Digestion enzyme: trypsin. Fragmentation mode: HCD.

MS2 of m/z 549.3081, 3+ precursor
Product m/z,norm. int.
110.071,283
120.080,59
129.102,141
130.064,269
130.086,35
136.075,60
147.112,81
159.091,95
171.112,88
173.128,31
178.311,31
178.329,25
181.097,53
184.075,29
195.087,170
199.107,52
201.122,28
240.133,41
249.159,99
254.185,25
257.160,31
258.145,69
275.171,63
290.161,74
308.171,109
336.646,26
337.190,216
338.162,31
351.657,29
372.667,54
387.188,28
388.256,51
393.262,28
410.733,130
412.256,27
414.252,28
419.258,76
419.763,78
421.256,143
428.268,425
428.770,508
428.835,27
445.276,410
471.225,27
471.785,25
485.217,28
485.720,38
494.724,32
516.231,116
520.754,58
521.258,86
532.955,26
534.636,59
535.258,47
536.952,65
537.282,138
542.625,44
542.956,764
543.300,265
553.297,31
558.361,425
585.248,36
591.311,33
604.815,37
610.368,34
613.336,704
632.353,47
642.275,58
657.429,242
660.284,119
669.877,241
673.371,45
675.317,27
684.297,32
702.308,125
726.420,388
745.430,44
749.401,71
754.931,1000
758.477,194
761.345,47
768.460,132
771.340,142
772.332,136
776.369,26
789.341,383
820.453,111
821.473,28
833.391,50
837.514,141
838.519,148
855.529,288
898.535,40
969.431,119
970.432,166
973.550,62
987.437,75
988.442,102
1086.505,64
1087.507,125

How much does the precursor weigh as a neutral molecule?
Neutral mass = 3 × (m/z − 1.00728) = 1644.902 Da.

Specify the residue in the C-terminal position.
Arginine, R.

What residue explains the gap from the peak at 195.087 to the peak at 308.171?
The step is 113.084; leucine or isoleucine (L/I) has residue mass 113.084 and matches it.

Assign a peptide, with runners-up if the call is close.
- HGLIPNLLDSGRTPR [0.99]

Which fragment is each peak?
673.371 y6 | 337.190 y6²⁺ | 613.336 y11²⁺ | 669.877 y12²⁺ | 726.420 y13²⁺ | 754.931 y14²⁺ | 195.087 b2 | 308.171 b3 | 421.256 b4 | 632.353 b6 | 745.430 b7 | 973.550 b9 | 290.161 b3-H2O | 393.262 a4 | 553.297 int(PNLLD) | 110.071 imm(H)
Probable co-eluting peptide: KEEEWSPTVLGLQK/3 at m/z 548.63, with 147.112 y1 | 258.145 b2 | 275.171 y2 | 387.188 b3 | 388.256 y3 | 445.276 y4 | 516.231 b4 | 558.361 y5 | 657.429 y6 | 702.308 b5 | 758.477 y7 | 789.341 b6 | 855.529 y8 | 987.437 b8 | 1086.505 b9